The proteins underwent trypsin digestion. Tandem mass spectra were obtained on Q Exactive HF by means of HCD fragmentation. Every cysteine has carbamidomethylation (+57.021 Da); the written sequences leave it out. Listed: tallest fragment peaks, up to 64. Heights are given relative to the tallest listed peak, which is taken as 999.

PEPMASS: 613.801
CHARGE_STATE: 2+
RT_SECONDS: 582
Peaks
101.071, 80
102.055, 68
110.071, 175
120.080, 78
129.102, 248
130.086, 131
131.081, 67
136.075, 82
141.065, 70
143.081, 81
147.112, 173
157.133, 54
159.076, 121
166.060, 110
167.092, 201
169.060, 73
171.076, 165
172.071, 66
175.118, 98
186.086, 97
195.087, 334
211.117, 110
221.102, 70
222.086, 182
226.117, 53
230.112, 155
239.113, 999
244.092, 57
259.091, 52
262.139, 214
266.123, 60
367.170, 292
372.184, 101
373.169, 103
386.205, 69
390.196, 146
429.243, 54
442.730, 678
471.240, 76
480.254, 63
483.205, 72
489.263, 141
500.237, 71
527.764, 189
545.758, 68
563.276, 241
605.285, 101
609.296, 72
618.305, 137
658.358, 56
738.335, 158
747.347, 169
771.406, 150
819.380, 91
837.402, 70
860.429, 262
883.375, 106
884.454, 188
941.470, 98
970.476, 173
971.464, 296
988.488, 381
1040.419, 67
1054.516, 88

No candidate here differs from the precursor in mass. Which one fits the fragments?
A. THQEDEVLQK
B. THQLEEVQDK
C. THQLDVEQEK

The answer is B, THQLEEVQDK. Tally of matched b and y ions: 6 for A, 15 for B and 8 for C.

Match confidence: 99%
Fragment annotation: 101.071 = imm. Q, 102.055 = imm. E, 110.071 = imm. H, 129.102 = y1-H2O, 130.086 = y1-NH3, 147.112 = y1, 211.117 = a2, 221.102 = b2-H2O, 239.113 = b2, 244.092 = QD internal, 259.091 = EE internal, 262.139 = y2, 266.123 = HQ internal, 367.170 = b3, 372.184 = y3-H2O, 373.169 = y3-NH3, 390.196 = y3, 471.240 = LEEV internal, 480.254 = b4, 489.263 = y4, 563.276 = y9++, 605.285 = prec-NH3++, 609.296 = b5, 618.305 = y5, 738.335 = b6, 747.347 = y6, 837.402 = b7, 860.429 = y7, 970.476 = y8-H2O, 971.464 = y8-NH3, 988.488 = y8